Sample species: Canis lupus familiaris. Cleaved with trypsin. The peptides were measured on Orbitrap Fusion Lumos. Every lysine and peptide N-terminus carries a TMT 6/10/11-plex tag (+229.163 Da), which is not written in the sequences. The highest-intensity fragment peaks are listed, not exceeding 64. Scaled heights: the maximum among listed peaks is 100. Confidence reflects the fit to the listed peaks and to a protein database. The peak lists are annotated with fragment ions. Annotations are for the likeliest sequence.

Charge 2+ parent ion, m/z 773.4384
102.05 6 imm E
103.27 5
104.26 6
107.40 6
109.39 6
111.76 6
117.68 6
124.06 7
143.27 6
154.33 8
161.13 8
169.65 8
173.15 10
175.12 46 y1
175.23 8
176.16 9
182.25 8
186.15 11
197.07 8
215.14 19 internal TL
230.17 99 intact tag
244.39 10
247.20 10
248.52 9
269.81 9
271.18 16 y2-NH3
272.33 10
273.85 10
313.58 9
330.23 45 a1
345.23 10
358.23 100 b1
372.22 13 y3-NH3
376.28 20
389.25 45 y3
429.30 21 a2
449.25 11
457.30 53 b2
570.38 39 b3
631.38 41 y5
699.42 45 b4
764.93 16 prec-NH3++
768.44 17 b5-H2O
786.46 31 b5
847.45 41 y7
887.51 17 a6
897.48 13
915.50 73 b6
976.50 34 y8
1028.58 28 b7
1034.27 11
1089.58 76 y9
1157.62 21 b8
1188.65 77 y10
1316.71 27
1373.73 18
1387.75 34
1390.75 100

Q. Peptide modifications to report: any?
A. Modifications to report: none.

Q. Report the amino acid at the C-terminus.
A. The residue is arginine (R).

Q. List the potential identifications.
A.
#1 QVLESELETLR [99%]

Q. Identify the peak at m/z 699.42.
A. m/z 699.42, ion b4, the first 4 residues (QVLE), charge 1+.